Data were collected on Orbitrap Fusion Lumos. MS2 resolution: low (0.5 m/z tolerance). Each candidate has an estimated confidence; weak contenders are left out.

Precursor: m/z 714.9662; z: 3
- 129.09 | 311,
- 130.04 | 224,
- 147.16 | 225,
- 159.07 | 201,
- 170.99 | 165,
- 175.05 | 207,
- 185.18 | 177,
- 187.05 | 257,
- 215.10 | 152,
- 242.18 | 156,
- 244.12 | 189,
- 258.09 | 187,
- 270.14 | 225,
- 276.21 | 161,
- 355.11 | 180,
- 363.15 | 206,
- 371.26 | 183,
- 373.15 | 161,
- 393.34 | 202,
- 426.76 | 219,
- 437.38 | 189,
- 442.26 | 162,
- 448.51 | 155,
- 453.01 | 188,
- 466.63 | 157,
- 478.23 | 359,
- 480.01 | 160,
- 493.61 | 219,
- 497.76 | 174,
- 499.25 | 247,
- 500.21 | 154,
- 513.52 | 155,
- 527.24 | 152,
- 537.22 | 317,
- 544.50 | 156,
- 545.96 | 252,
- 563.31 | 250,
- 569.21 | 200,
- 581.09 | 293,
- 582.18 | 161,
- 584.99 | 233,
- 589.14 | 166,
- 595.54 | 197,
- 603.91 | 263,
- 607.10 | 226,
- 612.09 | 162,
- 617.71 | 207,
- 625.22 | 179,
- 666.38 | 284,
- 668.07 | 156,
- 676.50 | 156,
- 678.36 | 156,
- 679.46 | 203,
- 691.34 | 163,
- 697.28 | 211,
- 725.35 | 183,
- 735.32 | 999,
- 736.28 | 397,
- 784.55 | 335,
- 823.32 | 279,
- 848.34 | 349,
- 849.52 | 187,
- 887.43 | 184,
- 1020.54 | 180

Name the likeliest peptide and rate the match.
TGRDS[Phospho]PENGETAIGAEDSEK, probability 0.90; else T[Phospho]GRDSPENGETAIGAEDSEK, probability 0.10
Localization is not certain.

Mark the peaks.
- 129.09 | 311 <y1-18>,
- 130.04 | 224 <?>,
- 147.16 | 225 <y1>,
- 159.07 | 201 <b2>,
- 170.99 | 165 <?>,
- 175.05 | 207 <?>,
- 185.18 | 177 <?>,
- 187.05 | 257 <?>,
- 215.10 | 152 <?>,
- 242.18 | 156 <?>,
- 244.12 | 189 <?>,
- 258.09 | 187 <?>,
- 270.14 | 225 <?>,
- 276.21 | 161 <y2>,
- 355.11 | 180 <?>,
- 363.15 | 206 <y3>,
- 371.26 | 183 <?>,
- 373.15 | 161 <?>,
- 393.34 | 202 <?>,
- 426.76 | 219 <?>,
- 437.38 | 189 <?>,
- 442.26 | 162 <?>,
- 448.51 | 155 <?>,
- 453.01 | 188 <?>,
- 466.63 | 157 <?>,
- 478.23 | 359 <y4>,
- 480.01 | 160 <?>,
- 493.61 | 219 <?>,
- 497.76 | 174 <b9^2>,
- 499.25 | 247 <b5-98>,
- 500.21 | 154 <?>,
- 513.52 | 155 <b10-98^2>,
- 527.24 | 152 <?>,
- 537.22 | 317 <?>,
- 544.50 | 156 <?>,
- 545.96 | 252 <?>,
- 563.31 | 250 <?>,
- 569.21 | 200 <a5>,
- 581.09 | 293 <?>,
- 582.18 | 161 <?>,
- 584.99 | 233 <?>,
- 589.14 | 166 <?>,
- 595.54 | 197 <?>,
- 603.91 | 263 <y12^2 or b11-18^2>,
- 607.10 | 226 <?>,
- 612.09 | 162 <?>,
- 617.71 | 207 <?>,
- 625.22 | 179 <?>,
- 666.38 | 284 <?>,
- 668.07 | 156 <?>,
- 676.50 | 156 <?>,
- 678.36 | 156 <y6>,
- 679.46 | 203 <?>,
- 691.34 | 163 <?>,
- 697.28 | 211 <?>,
- 725.35 | 183 <b7-98 or y14^2>,
- 735.32 | 999 <y7>,
- 736.28 | 397 <y7 isotope>,
- 784.55 | 335 <b16-98^2>,
- 823.32 | 279 <b7>,
- 848.34 | 349 <y8>,
- 849.52 | 187 <y8 isotope>,
- 887.43 | 184 <?>,
- 1020.54 | 180 <y10>